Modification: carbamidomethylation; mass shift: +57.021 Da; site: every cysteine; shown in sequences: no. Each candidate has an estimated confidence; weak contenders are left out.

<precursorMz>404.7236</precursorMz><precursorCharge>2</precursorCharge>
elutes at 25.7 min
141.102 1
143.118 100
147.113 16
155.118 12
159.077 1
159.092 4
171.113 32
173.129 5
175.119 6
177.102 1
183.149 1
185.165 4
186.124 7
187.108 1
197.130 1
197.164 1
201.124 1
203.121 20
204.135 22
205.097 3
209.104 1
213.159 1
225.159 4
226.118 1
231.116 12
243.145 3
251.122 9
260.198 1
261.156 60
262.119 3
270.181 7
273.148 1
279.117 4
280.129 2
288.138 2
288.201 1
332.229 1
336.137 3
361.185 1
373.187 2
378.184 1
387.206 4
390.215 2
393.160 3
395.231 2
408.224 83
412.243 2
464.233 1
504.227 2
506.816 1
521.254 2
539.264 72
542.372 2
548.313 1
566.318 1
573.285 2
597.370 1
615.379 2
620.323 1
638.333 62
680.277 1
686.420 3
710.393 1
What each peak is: {"y1+ +K": 147.113, "y2+ +G": 204.135, "y3+ +G": 261.156, "y4+ +F": 408.224, "y5+ +M": 539.264, "y6+ +V": 638.333, "b2+ +GL": 171.113, "b3+ +V": 270.181, "y2-H2O+": 186.124, "y2-NH3+": 187.108, "y3-H2O+": 243.145, "y4-H2O+": 390.215, "a2+": 143.118, "int(FG-CO)": 177.102, "int(LV-CO)": 185.165, "int(VM-CO)": 203.121, "int(FG)": 205.097, "int(LV)": 213.159, "int(VM)": 231.116, "int(MF-CO)": 251.122, "int(FGG)": 262.119, "int(MF)": 279.117, "int(MFG)": 336.137, "int(VMF)": 378.184, "int(MFGG)": 393.160}
Candidate: GLVMFGGK
Certainty: almost certain, 99%
Modified residues: none; Error: +1.7 ppm; Intensity explained: 87%; Backbone bonds with an ion: 6 of 7; Neutral mass: 807.433 Da; Stretches of unproven order: G1-L2

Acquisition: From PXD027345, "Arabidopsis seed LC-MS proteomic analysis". Species: Arabidopsis thaliana. Sample details: strain: Columbia-0; material: germinating seeds; genotype: wild type; extract: total protein, chloroform/methanol precipitation, tryptic digest. The peptides result from digestion with trypsin. Recorded with HCD fragmentation (instrument: Q Exactive HF).